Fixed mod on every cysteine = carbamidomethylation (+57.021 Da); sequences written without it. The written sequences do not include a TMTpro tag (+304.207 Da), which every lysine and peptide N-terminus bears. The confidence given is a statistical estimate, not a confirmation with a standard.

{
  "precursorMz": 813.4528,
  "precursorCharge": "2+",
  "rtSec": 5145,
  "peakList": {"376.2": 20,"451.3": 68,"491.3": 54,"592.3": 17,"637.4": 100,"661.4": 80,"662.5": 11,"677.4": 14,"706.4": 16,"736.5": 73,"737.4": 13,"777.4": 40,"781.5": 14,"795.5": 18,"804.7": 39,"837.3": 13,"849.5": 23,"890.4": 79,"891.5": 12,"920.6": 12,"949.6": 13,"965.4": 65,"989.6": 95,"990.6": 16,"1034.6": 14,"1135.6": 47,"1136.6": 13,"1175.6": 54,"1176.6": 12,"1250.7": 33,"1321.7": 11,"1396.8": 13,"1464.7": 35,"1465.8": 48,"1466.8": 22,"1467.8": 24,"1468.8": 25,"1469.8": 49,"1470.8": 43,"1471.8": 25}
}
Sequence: ADWCQPLK - firm
Calculated monoisotopic mass: 1624.8892 Da
Mass error: +1.1 ppm
Share of listed intensity explained: 39%
Cleavages seen: 6 of 7
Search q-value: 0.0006
What each peak is: 376.2 = b1 | 451.3 = y1 | 491.3 = b2 | 661.4 = y3 | 662.5 = y3 M+1 | 677.4 = b3 | 804.7 = precursor-H2O²⁺ | 837.3 = b4 | 949.6 = y5 | 965.4 = b5 | 1135.6 = y6 | 1136.6 = y6 M+1 | 1175.6 = b7 | 1176.6 = b7 M+1 | 1250.7 = y7

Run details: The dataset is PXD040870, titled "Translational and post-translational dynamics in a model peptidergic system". The sample material stems from Rattus norvegicus. Sample conditions: strain: Sprague Dawley; material: supraoptic nucleus (neuronal cell bodies); group: treatments mixed within TMT plex: control and 48 h water deprivation; fraction: 13. Proteins were subjected to digestion with trypsin. Fragmentation: CID; instrument: Orbitrap Fusion Lumos. Fragment tolerance: 0.5 m/z.